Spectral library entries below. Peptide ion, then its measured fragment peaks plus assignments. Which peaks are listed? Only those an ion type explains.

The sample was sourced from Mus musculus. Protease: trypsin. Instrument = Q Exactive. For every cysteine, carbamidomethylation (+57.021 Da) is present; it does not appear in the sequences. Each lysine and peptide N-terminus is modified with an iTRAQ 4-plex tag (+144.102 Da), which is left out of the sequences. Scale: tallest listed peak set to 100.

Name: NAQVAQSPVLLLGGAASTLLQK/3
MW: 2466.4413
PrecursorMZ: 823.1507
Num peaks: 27
145.11 20 whole tag
169.13 31 int PV-CO
197.13 27 int PV
199.18 14 int LL-CO
227.18 12 int LL
284.16 24 int SPV
291.21 79 y1
310.21 20 int PVL
401.26 18 y2-H2O
402.25 38 y2-NH3
419.27 44 y2
458.25 52 b3
532.36 59 y3
557.32 82 b4
628.35 60 b5
645.44 27 y4
746.49 22 y5
756.41 72 b6
825.43 66 b7-H2O
833.52 41 y6
843.44 100 b7
904.56 30 y7
1032.62 24 y9
1039.57 84 b9
1089.64 62 y10
1152.65 35 b10
1202.72 15 y11
Assignment confidence: 99%

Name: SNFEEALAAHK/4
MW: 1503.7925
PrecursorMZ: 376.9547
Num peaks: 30
102.06 34 imm(E)
110.07 25 imm(H)
120.08 100 imm(F)
145.11 16 whole tag
157.13 22 int AL-CO
173.09 12 int EA-CO
183.08 7 int EA-H2O
185.13 16 int AL
201.09 14 int EA
204.15 8 a1
209.10 6 int AH
214.64 50 y2++
232.14 22 b1
250.16 19 y3++
256.17 6 int ALA
285.68 19 y4++
291.21 78 y1
296.16 7 int EAL-H2O
314.17 5 int EAL
318.19 11 a2
328.17 5 b2-H2O
342.22 7 y5++
346.18 56 b2
410.26 5 y2-H2O
428.27 46 y2
465.26 46 a3
493.25 30 b3
499.31 26 y3
570.35 24 y4
622.30 5 b4
Assignment confidence: 99%

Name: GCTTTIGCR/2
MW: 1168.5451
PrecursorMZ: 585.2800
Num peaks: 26
133.04 22 imm(C(cam))
145.11 26 whole tag
158.09 32 y1-NH3
174.13 52 a1
175.12 100 y1
202.13 52 b1
218.06 42 int GC
318.12 36 y2-NH3
334.17 69 a2
362.16 58 b2
375.14 73 y3-NH3
392.17 55 y3
435.21 21 a3
445.20 20 b3-H2O
463.21 26 b3
488.23 25 y4-NH3
505.26 42 y4
546.25 37 b4-H2O
564.26 25 b4
606.30 61 y5
647.29 73 b5-H2O
665.30 44 b5
707.35 80 y6
760.38 20 b6-H2O
808.40 81 y7
968.43 90 y8
Assignment confidence: 99%